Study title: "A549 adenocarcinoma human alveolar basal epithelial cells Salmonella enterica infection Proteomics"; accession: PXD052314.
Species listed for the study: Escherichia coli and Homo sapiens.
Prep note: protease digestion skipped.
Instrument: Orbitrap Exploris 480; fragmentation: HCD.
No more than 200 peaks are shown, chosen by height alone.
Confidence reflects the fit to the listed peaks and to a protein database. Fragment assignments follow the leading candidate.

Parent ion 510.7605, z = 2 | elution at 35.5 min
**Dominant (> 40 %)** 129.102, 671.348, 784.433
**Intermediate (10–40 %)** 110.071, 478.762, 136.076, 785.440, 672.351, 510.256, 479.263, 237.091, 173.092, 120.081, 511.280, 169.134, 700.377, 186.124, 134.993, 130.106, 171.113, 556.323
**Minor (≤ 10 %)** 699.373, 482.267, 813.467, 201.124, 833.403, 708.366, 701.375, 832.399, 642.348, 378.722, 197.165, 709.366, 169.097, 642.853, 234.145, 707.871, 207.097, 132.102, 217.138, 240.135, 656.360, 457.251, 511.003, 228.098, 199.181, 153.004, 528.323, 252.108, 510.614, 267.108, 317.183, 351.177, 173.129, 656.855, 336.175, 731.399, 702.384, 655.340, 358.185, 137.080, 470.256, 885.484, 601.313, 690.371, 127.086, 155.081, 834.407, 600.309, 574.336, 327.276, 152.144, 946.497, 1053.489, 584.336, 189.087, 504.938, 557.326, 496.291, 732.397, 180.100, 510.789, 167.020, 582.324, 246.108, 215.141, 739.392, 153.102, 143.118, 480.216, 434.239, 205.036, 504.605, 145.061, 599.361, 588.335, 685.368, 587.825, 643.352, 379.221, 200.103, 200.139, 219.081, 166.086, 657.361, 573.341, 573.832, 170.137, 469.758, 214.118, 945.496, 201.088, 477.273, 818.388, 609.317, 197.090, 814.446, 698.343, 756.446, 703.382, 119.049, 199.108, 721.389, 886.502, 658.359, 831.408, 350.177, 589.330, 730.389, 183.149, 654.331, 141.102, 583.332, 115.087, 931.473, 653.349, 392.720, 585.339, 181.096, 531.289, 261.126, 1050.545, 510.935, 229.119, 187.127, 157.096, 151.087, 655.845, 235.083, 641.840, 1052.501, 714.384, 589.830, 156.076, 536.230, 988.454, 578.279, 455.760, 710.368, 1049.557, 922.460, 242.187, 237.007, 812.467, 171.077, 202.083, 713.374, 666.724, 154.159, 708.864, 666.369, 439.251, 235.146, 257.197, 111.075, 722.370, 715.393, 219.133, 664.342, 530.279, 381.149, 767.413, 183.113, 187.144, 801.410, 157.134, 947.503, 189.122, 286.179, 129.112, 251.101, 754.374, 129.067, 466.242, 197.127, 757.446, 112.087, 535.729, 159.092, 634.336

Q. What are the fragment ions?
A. 237.091 [y2 +M(ox)A], 350.177 [y3 +L], 202.083 [b2 +SN], 358.185 [b3 +R], 457.251 [b4 +V], 556.323 [b5 +V], 671.348 [b6 +D], 336.175 [b6(2+)], 784.433 [b7 +L], 392.720 [b7(2+)], 931.473 [b8 +M(ox)], 466.242 [b8(2+)], 173.092 [y2-CH4SO], 219.081 [y2-H2O], 653.349 [b6-H2O], 654.331 [b6-NH3], 767.413 [b7-NH3], 528.323 [a5], 643.352 [a6], 478.762 [p-CH4SO(2+)], 112.087 [R-NH3 immonium], 479.263 [p-CH4SO(2+)+i], 557.326 [b5+i], 672.351 [b6+i], 785.440 [b7+i]

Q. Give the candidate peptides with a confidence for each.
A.
#1 SNRVVDLM(ox)A, confident

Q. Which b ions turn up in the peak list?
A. b2, b3, b4, b5, b6, b7 and b8.

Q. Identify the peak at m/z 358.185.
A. Assignment for m/z 358.185: b3, i.e. the first 3 residues (SNR), charge 1+.

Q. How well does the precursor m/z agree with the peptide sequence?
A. Since the calculated m/z is 510.7608, the error works out to -0.5 ppm.